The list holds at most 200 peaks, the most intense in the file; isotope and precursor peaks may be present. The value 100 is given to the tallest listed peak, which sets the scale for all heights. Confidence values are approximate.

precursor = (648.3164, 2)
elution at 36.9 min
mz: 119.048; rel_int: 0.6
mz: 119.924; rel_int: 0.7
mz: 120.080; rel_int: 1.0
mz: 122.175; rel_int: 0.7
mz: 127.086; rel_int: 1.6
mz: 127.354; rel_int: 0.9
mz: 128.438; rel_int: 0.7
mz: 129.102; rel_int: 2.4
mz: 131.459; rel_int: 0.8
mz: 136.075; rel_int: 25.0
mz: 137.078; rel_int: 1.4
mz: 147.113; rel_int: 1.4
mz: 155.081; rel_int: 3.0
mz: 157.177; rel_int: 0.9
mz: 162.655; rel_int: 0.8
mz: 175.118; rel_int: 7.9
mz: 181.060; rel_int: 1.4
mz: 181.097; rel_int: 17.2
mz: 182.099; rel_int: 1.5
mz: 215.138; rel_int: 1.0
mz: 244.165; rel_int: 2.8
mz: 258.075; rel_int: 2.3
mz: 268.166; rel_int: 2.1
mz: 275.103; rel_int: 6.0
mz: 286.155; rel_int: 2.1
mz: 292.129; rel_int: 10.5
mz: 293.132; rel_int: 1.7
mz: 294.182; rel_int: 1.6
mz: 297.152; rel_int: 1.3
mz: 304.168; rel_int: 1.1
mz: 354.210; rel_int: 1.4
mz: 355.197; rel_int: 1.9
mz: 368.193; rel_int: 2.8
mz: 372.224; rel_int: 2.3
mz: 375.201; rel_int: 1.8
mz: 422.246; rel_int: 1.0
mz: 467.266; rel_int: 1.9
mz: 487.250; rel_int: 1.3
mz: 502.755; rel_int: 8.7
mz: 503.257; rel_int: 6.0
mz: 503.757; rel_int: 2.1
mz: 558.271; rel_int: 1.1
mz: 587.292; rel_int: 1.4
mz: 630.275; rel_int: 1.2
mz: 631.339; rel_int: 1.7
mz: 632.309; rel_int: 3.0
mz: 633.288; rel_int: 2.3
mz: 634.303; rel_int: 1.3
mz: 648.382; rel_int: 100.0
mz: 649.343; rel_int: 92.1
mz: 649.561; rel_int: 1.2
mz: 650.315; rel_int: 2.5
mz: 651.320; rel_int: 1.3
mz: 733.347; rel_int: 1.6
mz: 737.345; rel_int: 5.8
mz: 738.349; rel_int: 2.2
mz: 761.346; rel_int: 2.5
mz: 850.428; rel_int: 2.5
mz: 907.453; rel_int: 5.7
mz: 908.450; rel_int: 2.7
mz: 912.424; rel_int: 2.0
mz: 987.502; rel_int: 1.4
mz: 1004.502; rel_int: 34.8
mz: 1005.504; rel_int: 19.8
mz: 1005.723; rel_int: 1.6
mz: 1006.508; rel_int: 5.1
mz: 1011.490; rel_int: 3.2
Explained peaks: 147.113 y1, 244.165 y2, 372.224 y3, 487.250 y4, 650.315 y5, 737.345 y6, 850.428 y7, 907.453 y8, 1004.502 y9, 502.755 y9^2, 292.129 b2, 129.102 y1-H2O, 354.210 y3-H2O, 355.197 y3-NH3, 632.309 y5-H2O, 633.288 y5-NH3, 558.271 y10-NH3^2, 275.103 b2-NH3, 127.086 internal PG-CO, 155.081 internal PG, 268.166 internal PGL, 136.075 immonium Y, 137.078 immonium Y 13C, 293.132 b2 13C, 503.257 y9^2 13C, 503.757 y9^2 13C2, 651.320 y5 13C, 738.349 y6 13C, 908.450 y8 13C, 1005.504 y9 13C, 1006.508 y9 13C2
Top hit: YQPGLSYDQPK 0.99
Theoretical neutral mass: 1294.6194 Da | Precursor error: -0.9 ppm | Share of listed intensity explained: 39% | Bond coverage: 9 of 10 | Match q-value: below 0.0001 | Protein match: Cationic amino acid transporter 2 (SLC7A2, P52569) | Residues: 434-444 | Organism: Homo sapiens | Neutral mass: 1294.618 Da

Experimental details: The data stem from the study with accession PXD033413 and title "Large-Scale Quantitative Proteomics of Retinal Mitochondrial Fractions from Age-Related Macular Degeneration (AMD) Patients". Species: Homo sapiens. Sample details: material: retinal pigment epithelium, organelle-enriched fraction; clinical group: early AMD (Minnesota Grading System stage 2). The enzyme used for digestion was trypsin. Which instrument? Orbitrap Fusion Lumos.